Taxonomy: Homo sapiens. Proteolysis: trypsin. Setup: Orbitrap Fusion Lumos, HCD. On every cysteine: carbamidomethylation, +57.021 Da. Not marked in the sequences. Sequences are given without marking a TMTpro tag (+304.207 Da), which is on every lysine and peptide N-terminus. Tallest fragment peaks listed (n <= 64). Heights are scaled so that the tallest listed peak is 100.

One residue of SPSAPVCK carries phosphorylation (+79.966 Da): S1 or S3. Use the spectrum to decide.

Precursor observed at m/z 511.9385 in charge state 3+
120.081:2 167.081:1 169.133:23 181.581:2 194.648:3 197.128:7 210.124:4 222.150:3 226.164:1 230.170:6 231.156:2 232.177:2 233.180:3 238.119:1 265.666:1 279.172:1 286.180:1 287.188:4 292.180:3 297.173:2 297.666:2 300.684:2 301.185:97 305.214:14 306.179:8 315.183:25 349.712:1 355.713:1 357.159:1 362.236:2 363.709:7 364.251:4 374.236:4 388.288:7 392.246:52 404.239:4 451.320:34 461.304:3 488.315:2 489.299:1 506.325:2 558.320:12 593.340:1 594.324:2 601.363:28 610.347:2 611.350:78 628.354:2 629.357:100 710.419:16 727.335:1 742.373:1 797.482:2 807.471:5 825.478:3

S3 bears the modification, and the peptide is SPS(+79.97)APVCK. Fits S3, not S1: b1 at 392.246 and b2 at 489.299.

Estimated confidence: almost certain
Assigned peaks: 169.13: internal PV-CO | 197.13: internal PV | 226.16: y1^2 | 297.67: y2-NH3^2 | 305.21: cleaved tag | 306.18: y2^2 | 355.71: y3^2 | 357.16: internal PVC | 364.25: a1 | 392.25: b1 | 404.24: y4^2 | 451.32: y1 | 461.30: a2 | 489.30: b2 | 558.32: b3-H3PO4 | 593.34: y2-H2O | 594.32: y2-NH3 | 611.35: y2 | 629.36: b4-H3PO4 | 710.42: y3 | 727.34: b4 | 807.47: y4 | 825.48: b6-H3PO4